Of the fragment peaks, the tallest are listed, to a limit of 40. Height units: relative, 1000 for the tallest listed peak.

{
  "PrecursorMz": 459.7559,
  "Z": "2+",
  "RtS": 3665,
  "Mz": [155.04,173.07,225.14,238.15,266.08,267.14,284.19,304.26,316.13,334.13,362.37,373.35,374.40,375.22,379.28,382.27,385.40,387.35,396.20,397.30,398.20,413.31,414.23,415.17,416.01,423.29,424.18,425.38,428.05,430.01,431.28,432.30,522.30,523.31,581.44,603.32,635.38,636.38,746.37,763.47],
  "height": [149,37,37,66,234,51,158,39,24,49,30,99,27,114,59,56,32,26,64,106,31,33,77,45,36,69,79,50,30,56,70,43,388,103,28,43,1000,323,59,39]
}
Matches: {"[Delta:H(2)C(2)]-KEFIAER": "fairly confident"}
Mods: an acetaldehyde adduct on the N-terminus | Monoisotopic mass: 917.4971 Da | Mass error: +0.2 ppm | Explained intensity: 56% | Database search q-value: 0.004 | Protein: RRM domain-containing protein (TCDM_03254, V5B419) | Residues: 37-43 | Protein's organism: Trypanosoma cruzi | Measured neutral mass: 917.497 Da
Peak identities:
b1 155.04
b2-H2O 266.08
b2 284.19
y2 304.26
y3 375.22
b3-H2O 413.31
b3-NH3 414.23
b3 431.28
y5 635.38
y5 13C 636.38
y6-H2O 746.37

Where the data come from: The specimen is from Trypanosoma cruzi Dm28c. Sample details: strain: Dm28c; genotype: wild type. Digestion: trypsin. Acquisition instrument: LTQ Orbitrap XL ETD. Fragment m/z values are accurate only to about 0.5.